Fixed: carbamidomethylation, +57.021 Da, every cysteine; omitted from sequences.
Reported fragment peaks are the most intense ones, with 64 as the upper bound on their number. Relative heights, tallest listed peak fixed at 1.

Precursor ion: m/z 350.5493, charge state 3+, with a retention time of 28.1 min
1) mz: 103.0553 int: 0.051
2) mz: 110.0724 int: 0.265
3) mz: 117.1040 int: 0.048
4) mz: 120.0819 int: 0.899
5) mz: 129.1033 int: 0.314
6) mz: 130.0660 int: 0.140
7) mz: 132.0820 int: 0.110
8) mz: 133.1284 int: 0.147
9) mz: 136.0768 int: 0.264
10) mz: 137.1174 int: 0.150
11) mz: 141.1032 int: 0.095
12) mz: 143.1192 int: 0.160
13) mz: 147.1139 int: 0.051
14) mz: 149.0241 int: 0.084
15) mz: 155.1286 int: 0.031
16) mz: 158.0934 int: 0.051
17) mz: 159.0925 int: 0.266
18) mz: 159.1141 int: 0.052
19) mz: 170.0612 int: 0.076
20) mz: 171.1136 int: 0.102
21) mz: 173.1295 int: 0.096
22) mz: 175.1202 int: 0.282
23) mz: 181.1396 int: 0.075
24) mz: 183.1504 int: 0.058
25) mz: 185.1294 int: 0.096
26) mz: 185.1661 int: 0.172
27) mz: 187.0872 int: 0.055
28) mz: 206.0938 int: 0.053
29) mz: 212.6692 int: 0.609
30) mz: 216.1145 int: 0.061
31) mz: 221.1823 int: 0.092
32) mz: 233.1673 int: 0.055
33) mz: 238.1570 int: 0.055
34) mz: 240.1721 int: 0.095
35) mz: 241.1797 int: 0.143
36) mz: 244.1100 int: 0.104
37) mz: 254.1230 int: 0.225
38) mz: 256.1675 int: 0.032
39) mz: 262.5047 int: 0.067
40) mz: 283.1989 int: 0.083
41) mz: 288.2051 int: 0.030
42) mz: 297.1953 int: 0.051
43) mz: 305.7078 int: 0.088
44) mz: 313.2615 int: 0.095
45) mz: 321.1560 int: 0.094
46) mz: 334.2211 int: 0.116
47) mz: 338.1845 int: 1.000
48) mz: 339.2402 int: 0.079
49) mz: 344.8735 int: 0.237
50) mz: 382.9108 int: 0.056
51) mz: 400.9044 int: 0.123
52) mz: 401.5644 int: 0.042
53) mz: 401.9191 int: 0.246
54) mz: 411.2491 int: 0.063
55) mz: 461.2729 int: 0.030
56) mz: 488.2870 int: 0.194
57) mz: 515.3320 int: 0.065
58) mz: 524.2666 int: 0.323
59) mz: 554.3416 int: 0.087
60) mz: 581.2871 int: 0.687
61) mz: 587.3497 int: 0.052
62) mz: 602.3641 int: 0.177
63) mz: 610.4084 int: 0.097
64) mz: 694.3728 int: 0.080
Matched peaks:
175.1202  y1 +R
338.1845  y2 +Y
524.2666  y3 +W
581.2871  y4 +G
694.3728  y5 +I
461.2729  y7^2 +KV
129.1033  b2^2 +KK
158.0934  y1-17
321.1560  y2-17
254.1230  y3-17^2
240.1721  b2-17
339.2402  b3-17
344.8735  precursor-17^3
143.1192  int. IG-28
171.1136  int. IG
216.1145  int. GW-28
244.1100  int. GW
136.0768  immonium Y
159.0925  immonium W
Interpretation: KKVIGWYR
Posterior probability: 99%
Other contenders: none found
PTMs: none; Molecular formula: C51H80N14O10; Monoisotopic mass: 1048.6182 Da; Backbone bonds with an ion: 7 of 7; Protein match: BRISC complex subunit Abraxas 2 (ABRAXAS2, Q15018); Organism: Homo sapiens

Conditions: The sample derives from Homo sapiens. Experimental condition: extract: whole proteome; method: triplex SILAC (light/medium/heavy), basic reversed-phase fractionation, Q Exactive; silac mix: light DMSO, medium lenalidomide 1 uM, heavy lenalidomide 10 uM; fraction: 24. Peptides were produced with trypsin as the protease. Fragmentation was carried out by HCD.